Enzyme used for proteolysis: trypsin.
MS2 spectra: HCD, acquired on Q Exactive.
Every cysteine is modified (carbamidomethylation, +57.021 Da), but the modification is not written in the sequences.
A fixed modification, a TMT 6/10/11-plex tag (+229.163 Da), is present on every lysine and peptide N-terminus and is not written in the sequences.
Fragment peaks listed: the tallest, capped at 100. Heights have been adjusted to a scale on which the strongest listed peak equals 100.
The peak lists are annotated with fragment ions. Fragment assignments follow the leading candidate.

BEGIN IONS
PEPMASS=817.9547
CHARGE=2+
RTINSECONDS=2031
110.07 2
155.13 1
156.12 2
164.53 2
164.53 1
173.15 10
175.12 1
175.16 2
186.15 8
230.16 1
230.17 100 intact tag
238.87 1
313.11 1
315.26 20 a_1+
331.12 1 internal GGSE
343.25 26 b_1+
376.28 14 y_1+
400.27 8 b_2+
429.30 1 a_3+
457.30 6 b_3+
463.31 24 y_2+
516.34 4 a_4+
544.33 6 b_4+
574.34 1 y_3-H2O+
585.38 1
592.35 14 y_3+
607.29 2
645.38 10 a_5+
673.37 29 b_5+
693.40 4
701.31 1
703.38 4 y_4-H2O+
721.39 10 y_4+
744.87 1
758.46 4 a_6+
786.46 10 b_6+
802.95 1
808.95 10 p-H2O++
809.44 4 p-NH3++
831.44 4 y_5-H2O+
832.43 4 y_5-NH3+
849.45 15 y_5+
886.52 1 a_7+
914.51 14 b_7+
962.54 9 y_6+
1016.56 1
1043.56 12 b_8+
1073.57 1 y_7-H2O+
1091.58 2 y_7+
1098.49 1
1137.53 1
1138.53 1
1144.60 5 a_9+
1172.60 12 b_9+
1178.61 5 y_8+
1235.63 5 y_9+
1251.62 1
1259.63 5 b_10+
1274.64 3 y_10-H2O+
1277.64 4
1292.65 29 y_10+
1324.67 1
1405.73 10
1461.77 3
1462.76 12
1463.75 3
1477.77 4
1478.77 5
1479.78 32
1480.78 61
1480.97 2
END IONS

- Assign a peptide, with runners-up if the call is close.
  IGGSEIQEESK
Confidence: 99%